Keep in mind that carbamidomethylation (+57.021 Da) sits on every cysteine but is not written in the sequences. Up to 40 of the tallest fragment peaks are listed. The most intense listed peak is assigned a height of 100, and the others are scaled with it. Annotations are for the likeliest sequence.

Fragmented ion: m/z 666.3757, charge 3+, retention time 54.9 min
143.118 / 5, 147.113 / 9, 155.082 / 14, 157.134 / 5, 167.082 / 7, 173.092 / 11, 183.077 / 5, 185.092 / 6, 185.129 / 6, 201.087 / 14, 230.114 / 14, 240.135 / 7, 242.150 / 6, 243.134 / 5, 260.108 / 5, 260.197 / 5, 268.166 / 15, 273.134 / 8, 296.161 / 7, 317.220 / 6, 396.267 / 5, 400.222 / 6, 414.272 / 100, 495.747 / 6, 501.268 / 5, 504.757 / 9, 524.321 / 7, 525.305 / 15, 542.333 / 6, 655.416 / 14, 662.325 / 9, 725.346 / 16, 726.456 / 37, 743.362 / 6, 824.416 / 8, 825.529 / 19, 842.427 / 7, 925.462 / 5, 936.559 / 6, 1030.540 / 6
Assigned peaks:
147.11	y1
260.20	y2
317.22	y3
414.27	y4
542.33	y5
655.42	y6
726.46	y7
825.53	y8
201.09	b2
743.36	b7
842.43	b8
525.31	y5-NH3
936.56	y9-NH3
183.08	b2-H2O
296.16	b3-H2O
725.35	b7-H2O
824.42	b8-H2O
925.46	b9-H2O
173.09	a2
155.08	int PG
157.13	int AL-CO
185.13	int AL
230.11	int TQ
242.15	int LQ
243.13	int LE
268.17	int PGL
400.22	int KGDV
Leading candidate: EALEKGDVTTQVALQPGLK (99%)
Precursor error: +10.6 ppm | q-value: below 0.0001 | Source protein: Superoxide dismutase (SOD2, A0ABI7Z3P6) | Location: 71-89 | Organism: Felis catus | Observed mass: 1996.105 Da | Order not shown by the fragments: E1-A2, L3-D7, T9-Q11

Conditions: Origin (species): Felis catus. Digestion enzyme: trypsin. Precursors were fragmented using HCD; instrument: Q Exactive HF.